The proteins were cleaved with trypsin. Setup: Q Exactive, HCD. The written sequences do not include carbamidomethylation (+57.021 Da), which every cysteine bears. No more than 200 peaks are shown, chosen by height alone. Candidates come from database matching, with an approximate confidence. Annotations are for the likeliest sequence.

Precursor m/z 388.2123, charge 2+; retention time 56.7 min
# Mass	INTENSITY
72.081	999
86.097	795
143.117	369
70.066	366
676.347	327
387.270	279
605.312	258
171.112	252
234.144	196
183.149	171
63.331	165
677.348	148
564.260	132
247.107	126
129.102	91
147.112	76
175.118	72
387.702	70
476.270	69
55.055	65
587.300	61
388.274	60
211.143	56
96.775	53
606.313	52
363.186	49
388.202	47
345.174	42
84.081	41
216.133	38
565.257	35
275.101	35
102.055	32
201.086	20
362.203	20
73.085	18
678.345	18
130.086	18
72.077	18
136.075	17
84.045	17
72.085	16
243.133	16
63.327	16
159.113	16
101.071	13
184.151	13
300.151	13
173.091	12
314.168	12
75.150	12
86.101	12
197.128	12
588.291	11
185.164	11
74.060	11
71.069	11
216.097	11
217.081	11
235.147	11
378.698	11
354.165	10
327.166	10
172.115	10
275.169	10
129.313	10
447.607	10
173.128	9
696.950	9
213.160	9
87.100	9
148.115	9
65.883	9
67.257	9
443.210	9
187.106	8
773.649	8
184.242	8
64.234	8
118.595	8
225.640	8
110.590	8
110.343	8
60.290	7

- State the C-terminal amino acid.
  Lysine [K].

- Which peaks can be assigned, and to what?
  [(72.081, "imm. V"), (73.085, "imm. V M+1"), (84.045, "imm. E-H2O"), (84.081, "imm. K-NH3"), (86.097, "imm. L/I"), (87.100, "imm. L/I M+1"), (102.055, "imm. E"), (129.102, "y1-H2O"), (130.086, "y1-NH3"), (143.117, "a2"), (147.112, "y1"), (148.115, "y1 M+1"), (171.112, "b2"), (172.115, "b2 M+1"), (173.091, "internal AE-CO"), (201.086, "internal AE"), (216.133, "y2-H2O"), (217.081, "internal ES"), (234.144, "y2"), (235.147, "y2 M+1"), (243.133, "internal EL"), (300.151, "b3"), (314.168, "internal AEL"), (345.174, "y3-H2O"), (363.186, "y3"), (443.210, "internal AELE"), (476.270, "y4"), (587.300, "y5-H2O"), (605.312, "y5"), (606.313, "y5 M+1"), (676.347, "y6"), (677.348, "y6 M+1"), (678.345, "y6 M+2")]

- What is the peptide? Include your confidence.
  1. VAELESK - 0.99

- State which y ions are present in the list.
  y1, y2, y3, y4, y5 and y6.

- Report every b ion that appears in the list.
  b2 and b3.

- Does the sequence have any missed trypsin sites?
  Zero missed sites.

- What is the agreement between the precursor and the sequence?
  The deviation from the calculated m/z of 388.2134 is -2.9 ppm.